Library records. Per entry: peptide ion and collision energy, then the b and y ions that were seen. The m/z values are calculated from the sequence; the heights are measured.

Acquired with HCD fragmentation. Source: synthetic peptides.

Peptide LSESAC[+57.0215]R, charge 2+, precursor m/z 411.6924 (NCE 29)
175.119 130 y1
201.123 170 b2
247.113 10 y4 2+
335.150 70 y2
406.187 110 y3
493.219 500 y4
622.261 669 y5
709.293 999 y6

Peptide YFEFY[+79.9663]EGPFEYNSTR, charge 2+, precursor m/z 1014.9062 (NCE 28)
175.119 80 y1
311.139 460 b2
363.199 110 y3
440.182 430 b3
477.242 190 y4
587.250 90 b4
640.305 380 y5
769.348 220 y6
795.319 70 y12 2+
830.280 90 b5
1013.469 579 y8
1070.490 999 y9
1199.533 539 y10
1442.562 390 y11
1589.631 350 y12

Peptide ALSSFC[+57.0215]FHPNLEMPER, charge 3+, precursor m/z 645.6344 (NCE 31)
175.119 70 y1
185.128 290 b2
272.160 60 b3
401.214 80 y3
493.242 50 y8 2+
532.255 130 y4
561.772 100 y9 2+
635.306 60 y10 2+
661.297 50 y5
715.321 190 y11 2+
774.381 40 y6
788.855 230 y12 2+
832.371 240 y13 2+
875.887 999 y14 2+
880.892 50 b15 2+
888.424 50 y7
932.429 30 y15 2+
985.477 709 y8
1122.536 120 y9
1269.604 40 y10